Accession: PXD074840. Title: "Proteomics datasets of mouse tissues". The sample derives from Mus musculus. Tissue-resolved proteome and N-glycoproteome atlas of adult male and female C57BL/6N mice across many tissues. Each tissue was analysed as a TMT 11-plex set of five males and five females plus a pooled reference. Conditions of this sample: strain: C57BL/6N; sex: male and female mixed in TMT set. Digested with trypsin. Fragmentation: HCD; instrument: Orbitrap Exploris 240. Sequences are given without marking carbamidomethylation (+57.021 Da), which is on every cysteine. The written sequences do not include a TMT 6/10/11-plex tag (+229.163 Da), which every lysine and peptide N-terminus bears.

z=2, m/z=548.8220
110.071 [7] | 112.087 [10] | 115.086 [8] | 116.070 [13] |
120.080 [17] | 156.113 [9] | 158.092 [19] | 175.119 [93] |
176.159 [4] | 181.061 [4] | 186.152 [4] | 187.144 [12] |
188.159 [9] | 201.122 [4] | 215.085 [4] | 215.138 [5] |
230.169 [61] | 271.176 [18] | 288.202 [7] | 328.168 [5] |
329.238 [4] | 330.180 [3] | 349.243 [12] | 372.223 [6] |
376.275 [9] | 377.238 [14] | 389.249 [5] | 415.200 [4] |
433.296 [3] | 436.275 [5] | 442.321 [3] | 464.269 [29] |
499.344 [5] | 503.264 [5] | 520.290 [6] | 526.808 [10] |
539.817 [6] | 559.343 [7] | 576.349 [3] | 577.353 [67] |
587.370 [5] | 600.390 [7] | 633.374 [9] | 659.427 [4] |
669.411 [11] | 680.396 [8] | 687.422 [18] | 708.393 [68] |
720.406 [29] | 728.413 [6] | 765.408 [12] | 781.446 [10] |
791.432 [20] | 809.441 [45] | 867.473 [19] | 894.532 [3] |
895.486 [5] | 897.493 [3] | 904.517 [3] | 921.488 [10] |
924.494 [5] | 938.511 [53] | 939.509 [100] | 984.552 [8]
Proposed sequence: FSLMTLR
How sure: 90%
Lower-ranked matches: FSIMTLR (confidence 10%)
The sequence fits with Ile and with Leu.
Chemical formula: C47[13C]4H86N11[15N]O12S | Error: -1.7 ppm | Explained intensity: 61% | Bonds covered: 6 of 6 | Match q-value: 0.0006 | Neutral mass: 1095.629 Da | Order not shown by the fragments: none
Interpreted peaks, taking the likeliest candidate:
112.087 imm(R-NH3)
120.080 imm(F)
158.092 y1-NH3
175.119 y1
187.144 internal TL-CO
201.122 internal SL
215.138 internal TL
230.169 cleaved tag
271.176 y2-NH3
288.202 y2
349.243 a1
372.223 y3-NH3
377.238 b1
389.249 y3
436.275 a2
464.269 b2
503.264 y4-NH3
520.290 y4
539.817 parent-H2O²⁺
559.343 b3-H2O
577.353 b3
633.374 y5
680.396 a4
708.393 b4
720.406 y6
781.446 a5
791.432 b5-H2O
809.441 b5
904.517 b6-H2O